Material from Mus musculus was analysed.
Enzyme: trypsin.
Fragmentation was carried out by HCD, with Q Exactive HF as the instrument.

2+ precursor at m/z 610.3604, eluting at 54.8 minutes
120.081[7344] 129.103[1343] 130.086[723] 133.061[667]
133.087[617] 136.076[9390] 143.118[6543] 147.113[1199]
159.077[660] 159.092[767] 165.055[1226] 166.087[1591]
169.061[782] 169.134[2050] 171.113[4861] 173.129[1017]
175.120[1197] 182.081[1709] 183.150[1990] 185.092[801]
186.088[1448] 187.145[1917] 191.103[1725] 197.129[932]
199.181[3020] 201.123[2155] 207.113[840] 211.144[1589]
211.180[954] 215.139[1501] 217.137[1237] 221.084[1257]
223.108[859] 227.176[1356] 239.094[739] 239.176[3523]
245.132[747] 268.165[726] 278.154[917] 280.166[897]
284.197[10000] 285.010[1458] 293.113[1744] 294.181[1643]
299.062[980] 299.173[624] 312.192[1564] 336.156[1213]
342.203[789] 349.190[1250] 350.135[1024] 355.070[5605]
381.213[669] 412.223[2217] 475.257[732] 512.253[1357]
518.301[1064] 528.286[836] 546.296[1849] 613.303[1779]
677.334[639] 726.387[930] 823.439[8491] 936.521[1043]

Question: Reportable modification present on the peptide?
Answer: No, nothing to report.

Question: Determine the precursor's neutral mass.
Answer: Mass (neutral) 1218.706 Da, computed as (m/z − 1.00728) × 2.

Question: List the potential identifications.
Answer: GLLLPLTYAMK
Probability: 0.99

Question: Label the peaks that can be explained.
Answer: 147.113 -> y1 | 278.154 -> y2 | 349.190 -> y3 | 512.253 -> y4 | 613.303 -> y5 | 726.387 -> y6 | 823.439 -> y7 | 412.223 -> y7++ | 936.521 -> y8 | 171.113 -> b2 | 284.197 -> b3 | 129.103 -> y1-H2O | 130.086 -> y1-NH3 | 143.118 -> a2 | 183.150 -> internal LP-CO | 187.145 -> internal LT-CO | 197.129 -> internal LT-H2O | 199.181 -> internal LL-CO | 211.144 -> internal LP | 215.139 -> internal LT | 227.176 -> internal LL | 294.181 -> internal PLT-H2O | 312.192 -> internal PLT | 336.156 -> internal TYA | 475.257 -> internal PLTY | 546.296 -> internal PLTYA | 677.334 -> internal PLTYAM | 136.076 -> immonium Y

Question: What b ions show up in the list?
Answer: b2 and b3.

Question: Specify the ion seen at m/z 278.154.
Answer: Identity of m/z 278.154: y2 - the last 2 residues (MK), charge 1+.

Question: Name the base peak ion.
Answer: m/z 284.197, ion b3, the first 3 residues (GLL), charge 1+.

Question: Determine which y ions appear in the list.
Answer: y1, y2, y3, y4, y5, y6, y7 and y8.